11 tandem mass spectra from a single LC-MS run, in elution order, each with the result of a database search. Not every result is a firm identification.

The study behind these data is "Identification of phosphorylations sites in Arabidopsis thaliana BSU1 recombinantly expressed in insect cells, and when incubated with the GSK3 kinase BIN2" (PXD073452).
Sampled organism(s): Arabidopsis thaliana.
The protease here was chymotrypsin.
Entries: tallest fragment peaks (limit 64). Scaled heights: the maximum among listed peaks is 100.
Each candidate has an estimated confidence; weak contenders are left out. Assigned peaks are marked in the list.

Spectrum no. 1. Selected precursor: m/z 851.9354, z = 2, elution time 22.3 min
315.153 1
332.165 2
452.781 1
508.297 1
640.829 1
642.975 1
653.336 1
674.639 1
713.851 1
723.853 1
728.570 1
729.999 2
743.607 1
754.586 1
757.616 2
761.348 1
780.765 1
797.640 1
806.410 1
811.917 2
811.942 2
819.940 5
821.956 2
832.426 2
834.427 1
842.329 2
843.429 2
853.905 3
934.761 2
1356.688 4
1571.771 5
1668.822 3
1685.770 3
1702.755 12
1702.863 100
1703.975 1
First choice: unknown

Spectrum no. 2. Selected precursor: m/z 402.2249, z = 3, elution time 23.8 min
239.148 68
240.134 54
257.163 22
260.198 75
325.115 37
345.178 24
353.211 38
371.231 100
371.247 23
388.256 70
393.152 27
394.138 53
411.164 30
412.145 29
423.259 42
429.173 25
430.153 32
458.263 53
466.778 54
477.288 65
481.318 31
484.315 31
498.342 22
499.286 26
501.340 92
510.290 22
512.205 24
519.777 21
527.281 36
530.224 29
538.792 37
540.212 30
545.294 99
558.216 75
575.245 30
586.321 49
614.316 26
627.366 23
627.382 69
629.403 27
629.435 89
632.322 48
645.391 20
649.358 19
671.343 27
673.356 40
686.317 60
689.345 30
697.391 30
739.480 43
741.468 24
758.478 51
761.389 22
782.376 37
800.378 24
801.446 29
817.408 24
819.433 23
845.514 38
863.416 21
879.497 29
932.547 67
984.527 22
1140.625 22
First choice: no reliable match

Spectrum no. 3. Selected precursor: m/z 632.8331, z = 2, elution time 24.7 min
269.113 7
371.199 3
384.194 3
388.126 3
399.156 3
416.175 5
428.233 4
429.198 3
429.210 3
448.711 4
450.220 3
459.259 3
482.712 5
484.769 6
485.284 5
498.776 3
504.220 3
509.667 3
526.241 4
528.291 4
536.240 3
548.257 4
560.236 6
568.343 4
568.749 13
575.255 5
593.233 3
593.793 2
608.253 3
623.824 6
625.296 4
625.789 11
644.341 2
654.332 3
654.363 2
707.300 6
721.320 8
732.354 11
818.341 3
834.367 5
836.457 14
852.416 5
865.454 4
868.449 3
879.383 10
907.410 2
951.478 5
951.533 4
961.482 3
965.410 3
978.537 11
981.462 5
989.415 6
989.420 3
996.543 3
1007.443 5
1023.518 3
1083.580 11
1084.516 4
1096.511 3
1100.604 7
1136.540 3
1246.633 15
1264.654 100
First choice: unassigned

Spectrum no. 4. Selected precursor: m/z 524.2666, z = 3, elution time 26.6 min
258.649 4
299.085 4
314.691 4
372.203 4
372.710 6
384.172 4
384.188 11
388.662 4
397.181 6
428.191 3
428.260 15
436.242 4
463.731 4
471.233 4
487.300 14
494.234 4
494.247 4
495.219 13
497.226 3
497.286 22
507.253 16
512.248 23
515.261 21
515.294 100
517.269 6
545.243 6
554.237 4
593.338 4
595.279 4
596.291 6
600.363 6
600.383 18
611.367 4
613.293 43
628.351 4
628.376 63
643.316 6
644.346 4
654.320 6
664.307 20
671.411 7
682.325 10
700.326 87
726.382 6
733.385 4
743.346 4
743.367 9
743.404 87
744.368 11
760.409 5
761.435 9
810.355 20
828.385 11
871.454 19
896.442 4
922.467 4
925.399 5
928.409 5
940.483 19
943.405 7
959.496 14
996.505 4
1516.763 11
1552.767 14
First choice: no confident match

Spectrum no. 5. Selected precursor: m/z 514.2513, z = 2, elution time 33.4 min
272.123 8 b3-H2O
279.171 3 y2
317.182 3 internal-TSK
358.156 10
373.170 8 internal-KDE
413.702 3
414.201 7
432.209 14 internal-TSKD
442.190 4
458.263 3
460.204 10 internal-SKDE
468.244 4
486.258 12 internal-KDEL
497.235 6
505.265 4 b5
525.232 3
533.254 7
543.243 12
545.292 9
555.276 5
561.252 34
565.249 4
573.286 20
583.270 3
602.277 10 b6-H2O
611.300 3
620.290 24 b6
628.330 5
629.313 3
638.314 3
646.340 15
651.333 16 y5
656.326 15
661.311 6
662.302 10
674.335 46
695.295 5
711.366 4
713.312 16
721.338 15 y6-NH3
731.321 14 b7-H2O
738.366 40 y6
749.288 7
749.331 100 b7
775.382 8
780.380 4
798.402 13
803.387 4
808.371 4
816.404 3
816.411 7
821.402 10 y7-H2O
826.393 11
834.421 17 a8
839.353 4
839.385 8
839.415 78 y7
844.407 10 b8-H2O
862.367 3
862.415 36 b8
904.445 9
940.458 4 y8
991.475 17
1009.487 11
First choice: STTSKDELF (confidence 99%)
Modifications: none

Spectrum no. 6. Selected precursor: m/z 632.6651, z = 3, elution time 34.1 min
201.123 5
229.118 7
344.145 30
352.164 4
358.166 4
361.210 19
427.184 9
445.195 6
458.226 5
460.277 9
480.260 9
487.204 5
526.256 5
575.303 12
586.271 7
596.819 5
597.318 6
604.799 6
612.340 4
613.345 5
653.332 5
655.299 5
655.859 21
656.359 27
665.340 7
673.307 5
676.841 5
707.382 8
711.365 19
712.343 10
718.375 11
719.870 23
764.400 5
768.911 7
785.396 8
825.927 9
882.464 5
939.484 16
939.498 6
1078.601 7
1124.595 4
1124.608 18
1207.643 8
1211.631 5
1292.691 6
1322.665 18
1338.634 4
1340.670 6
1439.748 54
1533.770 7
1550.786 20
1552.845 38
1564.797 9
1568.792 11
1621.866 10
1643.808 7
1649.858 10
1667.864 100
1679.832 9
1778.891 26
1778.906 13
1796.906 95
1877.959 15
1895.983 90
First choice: not identified

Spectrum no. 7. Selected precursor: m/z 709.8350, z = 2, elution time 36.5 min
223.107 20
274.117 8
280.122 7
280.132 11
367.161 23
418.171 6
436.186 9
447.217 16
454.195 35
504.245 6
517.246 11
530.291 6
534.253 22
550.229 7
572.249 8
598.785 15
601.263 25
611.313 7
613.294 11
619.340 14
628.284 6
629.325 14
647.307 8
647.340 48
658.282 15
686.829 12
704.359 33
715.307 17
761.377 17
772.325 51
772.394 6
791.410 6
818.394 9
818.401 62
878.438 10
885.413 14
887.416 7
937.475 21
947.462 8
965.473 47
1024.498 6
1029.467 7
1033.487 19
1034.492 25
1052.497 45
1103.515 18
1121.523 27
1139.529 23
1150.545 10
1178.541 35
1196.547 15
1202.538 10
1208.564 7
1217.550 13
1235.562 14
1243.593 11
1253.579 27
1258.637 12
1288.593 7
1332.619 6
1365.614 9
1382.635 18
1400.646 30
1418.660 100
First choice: none found

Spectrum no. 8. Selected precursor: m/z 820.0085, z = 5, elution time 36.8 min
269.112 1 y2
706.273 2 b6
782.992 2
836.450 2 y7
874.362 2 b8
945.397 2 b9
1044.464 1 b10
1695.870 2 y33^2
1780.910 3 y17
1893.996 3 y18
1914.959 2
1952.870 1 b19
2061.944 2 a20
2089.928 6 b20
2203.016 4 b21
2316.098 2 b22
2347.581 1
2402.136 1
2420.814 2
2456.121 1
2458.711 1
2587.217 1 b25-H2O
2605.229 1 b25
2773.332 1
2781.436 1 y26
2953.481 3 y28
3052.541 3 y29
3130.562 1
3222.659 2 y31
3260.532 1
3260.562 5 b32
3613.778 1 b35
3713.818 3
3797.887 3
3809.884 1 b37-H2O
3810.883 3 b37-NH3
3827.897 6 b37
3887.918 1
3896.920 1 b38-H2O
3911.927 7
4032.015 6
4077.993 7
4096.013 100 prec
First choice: ADDKEM(ox)PAAVVDGHDQVTGHIISTTIGGKNGEPKQTISY (confidence 90%)
Modifications: oxidation on M6

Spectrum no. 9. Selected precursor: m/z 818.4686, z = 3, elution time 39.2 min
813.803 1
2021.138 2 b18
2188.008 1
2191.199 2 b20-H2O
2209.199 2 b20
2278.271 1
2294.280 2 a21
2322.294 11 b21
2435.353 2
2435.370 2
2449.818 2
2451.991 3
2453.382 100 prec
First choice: VRTASLDQSTQDLHKKVISTLL (confidence 40%)

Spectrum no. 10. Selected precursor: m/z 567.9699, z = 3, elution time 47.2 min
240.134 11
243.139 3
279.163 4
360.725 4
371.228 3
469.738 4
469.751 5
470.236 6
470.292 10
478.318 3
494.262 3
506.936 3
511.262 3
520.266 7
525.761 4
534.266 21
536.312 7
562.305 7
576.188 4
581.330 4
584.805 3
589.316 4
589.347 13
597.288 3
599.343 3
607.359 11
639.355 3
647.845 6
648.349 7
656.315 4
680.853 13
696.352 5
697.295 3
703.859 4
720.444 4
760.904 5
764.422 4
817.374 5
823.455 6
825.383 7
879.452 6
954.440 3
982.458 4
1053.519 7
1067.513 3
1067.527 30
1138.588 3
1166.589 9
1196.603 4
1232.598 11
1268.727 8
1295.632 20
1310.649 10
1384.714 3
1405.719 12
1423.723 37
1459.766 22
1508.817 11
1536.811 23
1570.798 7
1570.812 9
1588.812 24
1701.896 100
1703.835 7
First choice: no peptide assigned

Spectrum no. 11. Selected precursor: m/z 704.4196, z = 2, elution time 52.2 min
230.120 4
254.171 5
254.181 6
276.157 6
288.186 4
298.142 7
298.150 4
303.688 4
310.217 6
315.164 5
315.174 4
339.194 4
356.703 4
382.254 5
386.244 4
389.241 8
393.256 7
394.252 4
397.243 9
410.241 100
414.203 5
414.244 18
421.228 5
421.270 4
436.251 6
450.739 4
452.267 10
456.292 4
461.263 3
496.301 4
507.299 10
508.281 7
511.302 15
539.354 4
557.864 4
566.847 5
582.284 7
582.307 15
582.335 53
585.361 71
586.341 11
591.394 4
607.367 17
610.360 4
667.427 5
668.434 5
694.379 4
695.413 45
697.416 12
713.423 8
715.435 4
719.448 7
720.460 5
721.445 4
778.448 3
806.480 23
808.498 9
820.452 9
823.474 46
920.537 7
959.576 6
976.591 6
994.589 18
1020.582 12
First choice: unassigned